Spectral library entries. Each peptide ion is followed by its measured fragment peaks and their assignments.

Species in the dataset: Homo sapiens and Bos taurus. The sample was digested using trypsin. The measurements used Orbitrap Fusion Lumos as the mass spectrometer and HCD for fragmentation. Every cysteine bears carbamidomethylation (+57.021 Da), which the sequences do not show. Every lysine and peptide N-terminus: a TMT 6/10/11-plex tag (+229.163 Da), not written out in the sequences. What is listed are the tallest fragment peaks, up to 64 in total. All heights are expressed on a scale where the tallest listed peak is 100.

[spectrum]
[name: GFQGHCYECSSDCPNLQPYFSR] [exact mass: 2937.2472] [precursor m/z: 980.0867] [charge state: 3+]
|mass/charge|Abund|Ion|
|-----|-----|-----|
|110.071|11|immonium H|
|133.043|5|immonium C(cam)|
|138.076|5||
|146.831|5||
|146.839|4||
|146.844|5||
|146.847|8||
|146.849|8||
|146.852|14||
|146.854|18||
|146.857|51||
|146.860|100||
|146.863|42||
|146.866|16||
|146.869|10||
|146.871|9||
|146.874|8||
|146.876|5||
|155.352|5||
|158.092|5|y1-NH3|
|178.253|27||
|182.139|5||
|185.711|4||
|194.710|5||
|196.693|4||
|212.102|9||
|212.269|5||
|225.259|4||
|233.128|9||
|239.442|5||
|249.565|5||
|250.244|5||
|261.122|9||
|277.691|5||
|287.191|5|b1|
|296.107|8||
|306.978|5||
|325.186|7|int. PNL|
|364.705|10||
|368.407|6||
|387.216|7||
|408.191|5|int. PYF|
|458.718|9|b6²⁺|
|521.987|5||
|562.318|23|b3|
|604.770|11|b8²⁺|
|619.339|31|b4|
|669.334|47|y5|
|728.404|21|a5|
|756.398|22|b5|
|797.394|12|y6|
|825.420|9||
|916.428|7|b6|
|987.655|6||
|1025.523|6||
|1051.492|7||
|1102.850|6||
|1121.573|26|y9|
|1281.603|16|y10|
|1308.922|6||
|1396.636|9|y11|
|1484.669|10||
|1570.689|7|y13|
|1580.307|6||
Assignment confidence: 0.99

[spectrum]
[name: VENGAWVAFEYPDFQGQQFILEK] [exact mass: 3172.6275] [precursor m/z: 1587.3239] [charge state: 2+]
|mass/charge|Abund|Ion|
|-----|-----|-----|
|120.081|5|immonium F|
|159.091|4|immonium W|
|173.149|4||
|186.153|7||
|213.087|9|int. PD|
|230.170|79|cleaved tag|
|276.134|6|int. FQ|
|277.118|3|int. FE|
|297.119|6||
|301.243|24|a1|
|314.146|8|int. QGQ|
|329.238|25|b1|
|360.155|8|int. PDF|
|376.275|41|y1|
|377.181|4||
|425.178|4||
|430.286|7|a2|
|458.281|32|b2|
|461.214|5|int. FQGQ|
|475.307|3||
|487.307|4|y2-H2O|
|488.213|13|int. PDFQ|
|505.318|29|y2|
|544.328|6|a3|
|545.235|3|int. PDFQG|
|562.261|6||
|572.245|5||
|572.323|24|b3|
|601.350|6|a4|
|618.401|40|y3|
|629.345|40|b4|
|655.360|4||
|672.387|43|a5|
|673.293|9|int. PDFQGQ|
|683.355|5|b5-NH3|
|690.320|5||
|700.382|100|b5|
|731.485|17|y4|
|757.403|4||
|801.351|6||
|841.439|4||
|858.466|35|a6|
|868.451|3|b6-H2O|
|869.436|6|b6-NH3|
|878.554|17|y5|
|886.461|77|b6|
|948.420|4||
|957.534|8|a7|
|968.505|4|b7-NH3|
|985.528|47|b7|
|989.587|4|y6-NH3|
|1006.612|8|y6|
|1039.542|3|b8-NH3|
|1056.566|34|b8|
|1134.672|3|y7|
|1191.691|10|y8|
|1203.634|12|b9|
|1319.749|3|y9|
|1332.677|15|b10|
|1333.679|15|b10 13C|
|1467.823|3||
|1496.742|4||
|1678.896|4|y12|
|1679.899|6|y12 13C|
Assignment confidence: 0.99

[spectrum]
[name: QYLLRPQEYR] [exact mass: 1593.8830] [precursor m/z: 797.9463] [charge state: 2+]
|mass/charge|Abund|Ion|
|-----|-----|-----|
|136.075|10|immonium Y|
|146.857|14||
|146.859|38||
|146.862|25||
|146.864|9||
|158.092|9|y1-NH3|
|173.149|8||
|175.118|46|y1|
|178.252|23||
|226.118|22|int. PQ|
|230.170|56|cleaved tag|
|247.196|8||
|321.155|13|y2-NH3|
|330.233|31|a1|
|338.134|6||
|338.182|100|y2|
|355.161|20|int. PQE|
|358.228|58|b1|
|493.296|9|a2|
|521.291|45|b2|
|606.380|10|a3|
|615.865|7||
|634.375|53|b3|
|638.366|6||
|674.326|7|y5-H2O|
|675.307|9|y5-NH3|
|692.334|36|y5|
|719.897|26||
|747.458|28|b4|
|764.486|7||
|767.931|28||
|776.936|10||
|777.438|13||
|789.434|81|p-NH3²⁺|
|831.409|10|y6-NH3|
|858.539|7||
|861.539|13||
|886.533|51|b5-NH3|
|903.559|11|b5|
|944.493|11|y7-NH3|
|1058.576|6||
|1081.569|8||
|1111.641|8|b7-NH3|
|1177.632|9||
|1220.643|14|y9-NH3|
|1229.718|45|a8|
|1240.686|9|b8-NH3|
|1257.713|27|b8|
|1280.668|8||
|1281.663|10||
|1283.675|11||
|1348.705|6||
|1377.732|13||
|1379.738|24||
|1392.782|10||
|1395.742|9||
|1403.717|9||
|1419.734|9||
|1420.744|18||
|1421.741|23||
|1422.744|25||
|1423.746|27||
|1438.781|14||
|1439.775|15||
Assignment confidence: 0.99